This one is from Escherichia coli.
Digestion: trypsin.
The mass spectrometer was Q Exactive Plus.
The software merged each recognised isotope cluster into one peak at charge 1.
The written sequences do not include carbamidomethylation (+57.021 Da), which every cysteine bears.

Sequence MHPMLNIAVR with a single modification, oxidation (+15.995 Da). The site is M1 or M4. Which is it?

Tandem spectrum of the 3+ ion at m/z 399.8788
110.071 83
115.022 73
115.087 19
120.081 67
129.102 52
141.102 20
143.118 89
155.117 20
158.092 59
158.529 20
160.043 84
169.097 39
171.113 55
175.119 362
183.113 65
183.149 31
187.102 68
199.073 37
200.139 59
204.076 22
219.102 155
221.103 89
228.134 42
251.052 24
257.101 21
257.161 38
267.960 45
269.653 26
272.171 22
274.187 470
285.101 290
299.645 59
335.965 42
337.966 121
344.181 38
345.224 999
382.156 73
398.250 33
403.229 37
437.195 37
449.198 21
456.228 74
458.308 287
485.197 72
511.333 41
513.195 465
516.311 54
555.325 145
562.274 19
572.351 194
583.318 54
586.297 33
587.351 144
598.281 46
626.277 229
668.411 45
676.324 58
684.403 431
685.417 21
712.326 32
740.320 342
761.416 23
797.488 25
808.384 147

The modified site is M1, giving M[Oxidation]HPMLNIAVR. Ion evidence (b2 at 285.101 and b3 at 382.156) fits M1, not M4.

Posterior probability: 0.98
What each peak is: y3 at 345.224; y2 at 274.187; b4 at 513.195; y1 at 175.119; b6 at 740.320; b2 at 285.101; y4 at 458.308; b5 at 626.277; y5 at 572.351; y5-NH3 at 555.325; b2-CH4SO at 221.103; int(AV-CO) at 143.118; imm(H) at 110.071; int(PMLN) at 456.228; b3 at 382.156; a4 at 485.197; y1-NH3 at 158.092; int(LN-CO) at 200.139; b6-CH4SO at 676.324; int(AV) at 171.113; a5 at 598.281; y6-NH3 at 668.411; int(LN) at 228.134; y2-NH3 at 257.161; a6 at 712.326; b4++ at 257.101; b4-CH4SO at 449.198